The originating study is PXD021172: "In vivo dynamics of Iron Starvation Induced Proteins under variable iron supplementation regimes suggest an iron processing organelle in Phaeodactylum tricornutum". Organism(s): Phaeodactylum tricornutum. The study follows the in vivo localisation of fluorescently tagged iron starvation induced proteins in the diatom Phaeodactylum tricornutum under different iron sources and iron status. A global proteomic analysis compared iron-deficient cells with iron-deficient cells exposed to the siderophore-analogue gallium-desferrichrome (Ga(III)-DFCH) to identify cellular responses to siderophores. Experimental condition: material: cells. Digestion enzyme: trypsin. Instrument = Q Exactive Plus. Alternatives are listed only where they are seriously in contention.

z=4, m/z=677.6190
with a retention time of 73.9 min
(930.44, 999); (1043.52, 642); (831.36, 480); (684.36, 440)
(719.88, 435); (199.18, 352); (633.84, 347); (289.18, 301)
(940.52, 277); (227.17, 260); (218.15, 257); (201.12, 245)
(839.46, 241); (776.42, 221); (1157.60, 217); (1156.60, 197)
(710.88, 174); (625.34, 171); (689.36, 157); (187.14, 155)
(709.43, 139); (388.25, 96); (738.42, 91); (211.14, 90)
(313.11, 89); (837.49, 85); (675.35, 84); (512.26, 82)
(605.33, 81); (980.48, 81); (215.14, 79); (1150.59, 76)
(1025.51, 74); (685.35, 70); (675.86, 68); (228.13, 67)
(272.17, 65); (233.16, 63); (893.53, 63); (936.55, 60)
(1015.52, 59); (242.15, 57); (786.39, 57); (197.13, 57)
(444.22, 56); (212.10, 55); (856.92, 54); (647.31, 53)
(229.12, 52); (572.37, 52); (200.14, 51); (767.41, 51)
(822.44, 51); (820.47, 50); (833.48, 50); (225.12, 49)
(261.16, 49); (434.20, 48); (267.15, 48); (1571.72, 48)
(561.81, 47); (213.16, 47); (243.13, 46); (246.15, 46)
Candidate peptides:
- KETEDLDVIIIATGSE[Carbamidomethyl]VQHALVAAK (prob. 75%)
Measured neutral mass: 2706.447 Da
Peak identities: 199.18 is internal II-CO, 200.14 is y2-H2O, 201.12 is y2-NH3, 213.16 is internal VI, 218.15 is y2, 227.17 is internal II, 228.13 is internal VQ, 229.12 is internal DL, 242.15 is internal VAA, 289.18 is y3, 388.25 is y4, 561.81 is y10++, 572.37 is y6, 605.33 is y11++, 625.34 is y12-NH3++, 633.84 is y12++, 675.35 is y13-H2O++, 684.36 is y13++, 709.43 is y7, 710.88 is y14-H2O++, 719.88 is y14++, 767.41 is y15-H2O++, 776.42 is y15++, 820.47 is y8-NH3, 831.36 is b7, 837.49 is y8, 930.44 is b8, 936.55 is y9, 1015.52 is a9, 1025.51 is b9-H2O, 1043.52 is b9, 1156.60 is b10, 1157.60 is b10 isotope